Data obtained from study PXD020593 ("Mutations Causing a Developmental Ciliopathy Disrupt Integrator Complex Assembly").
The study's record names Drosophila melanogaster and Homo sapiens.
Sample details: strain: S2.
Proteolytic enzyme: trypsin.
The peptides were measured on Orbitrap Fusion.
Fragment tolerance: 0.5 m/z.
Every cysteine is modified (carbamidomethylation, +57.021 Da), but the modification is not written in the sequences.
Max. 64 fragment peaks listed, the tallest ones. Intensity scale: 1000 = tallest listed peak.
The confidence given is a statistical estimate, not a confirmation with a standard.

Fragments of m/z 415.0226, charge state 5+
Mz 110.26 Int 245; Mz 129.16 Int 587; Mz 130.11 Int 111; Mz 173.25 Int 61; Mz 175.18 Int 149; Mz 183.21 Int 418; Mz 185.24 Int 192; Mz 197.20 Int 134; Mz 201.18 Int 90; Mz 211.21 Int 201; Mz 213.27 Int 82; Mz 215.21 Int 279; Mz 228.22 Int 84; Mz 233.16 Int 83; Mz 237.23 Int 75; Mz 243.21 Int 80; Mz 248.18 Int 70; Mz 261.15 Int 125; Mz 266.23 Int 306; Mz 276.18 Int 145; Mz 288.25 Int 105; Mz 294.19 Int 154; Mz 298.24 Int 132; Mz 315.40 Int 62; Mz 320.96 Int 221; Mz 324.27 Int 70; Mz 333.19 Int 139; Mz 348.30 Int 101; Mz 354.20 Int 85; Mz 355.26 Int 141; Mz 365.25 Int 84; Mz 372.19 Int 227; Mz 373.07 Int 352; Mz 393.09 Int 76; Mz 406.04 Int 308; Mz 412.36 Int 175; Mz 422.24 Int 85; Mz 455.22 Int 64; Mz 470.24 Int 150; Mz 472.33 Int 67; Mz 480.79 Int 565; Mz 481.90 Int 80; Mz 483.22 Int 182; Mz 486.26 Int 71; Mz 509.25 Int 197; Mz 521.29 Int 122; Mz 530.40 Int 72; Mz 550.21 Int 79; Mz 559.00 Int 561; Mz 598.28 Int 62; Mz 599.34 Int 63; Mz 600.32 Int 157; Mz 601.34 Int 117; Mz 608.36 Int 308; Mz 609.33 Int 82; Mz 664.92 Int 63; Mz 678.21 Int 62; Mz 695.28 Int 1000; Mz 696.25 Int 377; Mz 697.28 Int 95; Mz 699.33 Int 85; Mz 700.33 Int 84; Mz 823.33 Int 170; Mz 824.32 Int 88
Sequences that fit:
1) PISGQMEIVGVHKPQHGTR (99%)
Mods: none; Molecular formula: C89H147N29O26S; Intensity explained: 55%; From protein: GH21273p (BEST:LD29996, Q9VNA3); Measured neutral mass: 2070.077 Da; Stretches of unproven order: P1-I2, M6-E7, V11-H12
Peaks accounted for:
Mz 110.26 Int 245 = immonium H; Mz 129.16 Int 587 = n/a; Mz 130.11 Int 111 = n/a; Mz 173.25 Int 61 = n/a; Mz 175.18 Int 149 = y1; Mz 183.21 Int 418 = a2; Mz 185.24 Int 192 = n/a; Mz 197.20 Int 134 = n/a; Mz 201.18 Int 90 = n/a; Mz 211.21 Int 201 = b2; Mz 213.27 Int 82 = n/a; Mz 215.21 Int 279 = n/a; Mz 228.22 Int 84 = n/a; Mz 233.16 Int 83 = n/a; Mz 237.23 Int 75 = n/a; Mz 243.21 Int 80 = n/a; Mz 248.18 Int 70 = n/a; Mz 261.15 Int 125 = n/a; Mz 266.23 Int 306 = n/a; Mz 276.18 Int 145 = y2; Mz 288.25 Int 105 = n/a; Mz 294.19 Int 154 = n/a; Mz 298.24 Int 132 = b3; Mz 315.40 Int 62 = n/a; Mz 320.96 Int 221 = n/a; Mz 324.27 Int 70 = n/a; Mz 333.19 Int 139 = y3; Mz 348.30 Int 101 = n/a; Mz 354.20 Int 85 = y9+++; Mz 355.26 Int 141 = b4; Mz 365.25 Int 84 = n/a; Mz 372.19 Int 227 = n/a; Mz 373.07 Int 352 = y10+++; Mz 393.09 Int 76 = n/a; Mz 406.04 Int 308 = y11+++; Mz 412.36 Int 175 = y7++; Mz 422.24 Int 85 = n/a; Mz 455.22 Int 64 = a5; Mz 470.24 Int 150 = y4; Mz 472.33 Int 67 = n/a; Mz 480.79 Int 565 = y8++ or y13-H2O+++; Mz 481.90 Int 80 = n/a; Mz 483.22 Int 182 = b5; Mz 486.26 Int 71 = n/a; Mz 509.25 Int 197 = n/a; Mz 521.29 Int 122 = n/a; Mz 530.40 Int 72 = n/a; Mz 550.21 Int 79 = n/a; Mz 559.00 Int 561 = y10++; Mz 598.28 Int 62 = y5; Mz 599.34 Int 63 = n/a; Mz 600.32 Int 157 = n/a; Mz 601.34 Int 117 = n/a; Mz 608.36 Int 308 = y11++; Mz 609.33 Int 82 = n/a; Mz 664.92 Int 63 = y12++; Mz 678.21 Int 62 = n/a; Mz 695.28 Int 1000 = y6; Mz 696.25 Int 377 = y6 isotope; Mz 697.28 Int 95 = n/a; Mz 699.33 Int 85 = n/a; Mz 700.33 Int 84 = n/a; Mz 823.33 Int 170 = y7; Mz 824.32 Int 88 = y7 isotope